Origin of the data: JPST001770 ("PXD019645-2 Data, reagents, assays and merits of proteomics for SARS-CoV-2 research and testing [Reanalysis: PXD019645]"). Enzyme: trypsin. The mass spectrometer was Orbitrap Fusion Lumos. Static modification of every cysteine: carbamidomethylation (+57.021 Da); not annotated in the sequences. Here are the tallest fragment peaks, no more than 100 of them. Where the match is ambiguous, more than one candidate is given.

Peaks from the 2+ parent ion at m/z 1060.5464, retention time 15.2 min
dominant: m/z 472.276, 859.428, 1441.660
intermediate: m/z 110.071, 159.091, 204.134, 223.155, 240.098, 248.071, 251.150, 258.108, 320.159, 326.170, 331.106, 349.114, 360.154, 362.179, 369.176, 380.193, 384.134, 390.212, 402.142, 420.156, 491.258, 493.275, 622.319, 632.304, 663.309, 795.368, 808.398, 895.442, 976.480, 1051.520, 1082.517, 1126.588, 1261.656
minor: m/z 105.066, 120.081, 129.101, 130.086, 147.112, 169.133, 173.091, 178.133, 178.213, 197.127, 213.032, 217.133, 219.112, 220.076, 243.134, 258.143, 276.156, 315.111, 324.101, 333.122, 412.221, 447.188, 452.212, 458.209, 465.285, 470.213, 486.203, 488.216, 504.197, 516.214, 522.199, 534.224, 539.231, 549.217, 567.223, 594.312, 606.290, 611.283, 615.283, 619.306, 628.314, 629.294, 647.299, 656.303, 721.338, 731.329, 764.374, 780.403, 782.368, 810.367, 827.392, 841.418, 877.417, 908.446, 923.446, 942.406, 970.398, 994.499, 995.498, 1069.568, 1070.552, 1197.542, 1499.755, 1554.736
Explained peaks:
m/z 147.112: y1 +K
m/z 204.134: y2 +G
m/z 390.212: y3 +W
m/z 491.258: y4 +T
m/z 606.290: y5 +D
m/z 663.309: y6 +G
m/z 859.428: y8 +PV
m/z 1069.568: y10 +PI
m/z 1126.588: y11 +G
m/z 251.150: b2 +HL
m/z 380.193: b3 +E
m/z 493.275: b4 +L
m/z 622.319: b5 +E
m/z 808.398: b6 +W
m/z 994.499: b8 +SV
m/z 1051.520: b9 +G
m/z 1261.656: b11 +PI
m/z 129.101: y1-18
m/z 130.086: y1-17
m/z 841.418: y8-18
m/z 362.179: b3-18
m/z 877.417: b7-18
m/z 976.480: b8-18
m/z 223.155: a2
m/z 465.285: a4
m/z 780.403: a6
m/z 169.133: internal PV-28
m/z 197.127: internal PV
m/z 243.134: internal LE
m/z 369.176: internal PVGD
m/z 656.303: internal PVGDTW
m/z 110.071: imm H
m/z 159.091: imm W
m/z 995.498: b8 iso1
Peptide matches:
1. HLELEWSVGPIPVGDTWGK	99%
Calculated monoisotopic mass: 2119.0738 Da; Mass error: +2.1 ppm; Share of listed intensity explained: 45%; Bonds covered: 14 of 18; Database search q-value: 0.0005; Order not shown by the fragments: H1-L2, S7-V8, P10-I11, P12-V13
Another precursor seems to contribute: SCTAFLPFDSSLYCPVEK, charge 2, m/z 1060.99; its peaks: b2 248.071, y2 276.156, b4 420.156, y4 472.276, b5 567.223, y5 632.304, y6 795.368, y9 1082.517, y10 1197.542, y12 1441.660